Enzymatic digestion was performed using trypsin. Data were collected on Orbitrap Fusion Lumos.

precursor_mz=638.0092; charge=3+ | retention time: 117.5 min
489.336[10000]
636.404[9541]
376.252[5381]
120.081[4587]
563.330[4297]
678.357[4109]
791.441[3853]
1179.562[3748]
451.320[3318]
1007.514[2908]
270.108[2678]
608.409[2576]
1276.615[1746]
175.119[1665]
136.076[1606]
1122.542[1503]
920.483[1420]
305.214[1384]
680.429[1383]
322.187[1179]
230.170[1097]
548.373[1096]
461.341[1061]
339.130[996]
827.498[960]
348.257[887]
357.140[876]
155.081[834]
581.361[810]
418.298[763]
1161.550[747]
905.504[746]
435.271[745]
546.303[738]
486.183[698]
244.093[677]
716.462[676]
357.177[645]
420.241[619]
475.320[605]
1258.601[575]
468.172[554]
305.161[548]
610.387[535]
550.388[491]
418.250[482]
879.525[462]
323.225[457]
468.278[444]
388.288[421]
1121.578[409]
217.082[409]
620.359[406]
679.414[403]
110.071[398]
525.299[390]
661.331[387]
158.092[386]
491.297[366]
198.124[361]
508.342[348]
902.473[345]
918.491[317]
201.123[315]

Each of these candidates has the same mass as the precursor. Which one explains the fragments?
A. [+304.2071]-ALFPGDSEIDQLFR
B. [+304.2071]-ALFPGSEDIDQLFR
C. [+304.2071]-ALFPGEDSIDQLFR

A, [+304.2071]-ALFPGDSEIDQLFR.

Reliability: very strong, 99%
Labelled peaks:
120.081  immonium F
155.081  int(PG)
158.092  y1-NH3
175.119  y1
217.082  int(SE)
244.093  int(DQ)
270.108  int(PGD)
305.161  y2-NH3
305.214  tag ion
322.187  y2
348.257  a1
357.140  int(PGDS)
357.177  int(IDQ)
376.252  b1
435.271  y3
461.341  a2
486.183  int(PGDSE)
489.336  b2
546.303  y4-NH3
563.330  y4
608.409  a3
636.404  b3
661.331  y5-NH3
678.357  y5
791.441  y6
902.473  y7-H2O
905.504  b6
920.483  y7
1007.514  y8
1121.578  b8
1122.542  y9
1161.550  y10-H2O
1179.562  y10
1258.601  y11-H2O
1276.615  y11